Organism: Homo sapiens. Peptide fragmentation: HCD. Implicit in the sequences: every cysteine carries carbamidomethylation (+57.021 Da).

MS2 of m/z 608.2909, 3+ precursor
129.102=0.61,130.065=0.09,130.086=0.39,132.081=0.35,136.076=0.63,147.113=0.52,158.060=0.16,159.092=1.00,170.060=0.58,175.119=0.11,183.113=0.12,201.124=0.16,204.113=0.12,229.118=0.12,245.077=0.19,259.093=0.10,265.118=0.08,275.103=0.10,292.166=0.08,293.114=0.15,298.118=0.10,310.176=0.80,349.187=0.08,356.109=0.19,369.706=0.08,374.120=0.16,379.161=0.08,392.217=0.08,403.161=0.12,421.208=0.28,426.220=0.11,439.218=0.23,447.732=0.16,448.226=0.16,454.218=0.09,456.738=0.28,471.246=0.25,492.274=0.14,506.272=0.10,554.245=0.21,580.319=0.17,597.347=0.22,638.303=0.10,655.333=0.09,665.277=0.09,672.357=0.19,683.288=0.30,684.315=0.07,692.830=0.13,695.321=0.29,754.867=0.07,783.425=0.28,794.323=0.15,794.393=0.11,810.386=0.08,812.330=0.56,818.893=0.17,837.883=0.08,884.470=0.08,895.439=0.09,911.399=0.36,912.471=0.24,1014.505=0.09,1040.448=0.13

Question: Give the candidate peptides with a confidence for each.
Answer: WQRPSKEVEEDEYK
Match probability: 99%

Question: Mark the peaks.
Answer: y1-H2O 129.10 | y1-NH3 130.09 | Y immonium 136.08 | y1 147.11 | W immonium 159.09 | internal-EV-CO 201.12 | internal-EV 229.12 | internal-ED 245.08 | internal-EE 259.09 | internal-EY-CO 265.12 | internal-EY-H2O 275.10 | y2-H2O 292.17 | internal-EY 293.11 | b2-NH3 298.12 | y2 310.18 | internal-EED-H2O 356.11 | internal-EED 374.12 | b6^2 392.22 | y3-H2O 421.21 | y3 439.22 | b7-H2O^2 447.73 | b7-NH3^2 448.23 | b3-NH3 454.22 | b7^2 456.74 | b3 471.25 | b8^2 506.27 | y4 554.25 | b5-NH3 638.30 | b5 655.33 | y5-H2O 665.28 | y5 683.29 | b11-NH3^2 684.32 | b11^2 692.83 | y12^2 754.87 | b6 783.43 | y6-H2O 794.32 | y13-NH3^2 810.39 | y6 812.33 | y13^2 818.89 | a7 884.47 | b7-NH3 895.44 | y7 911.40 | b7 912.47 | y8 1040.45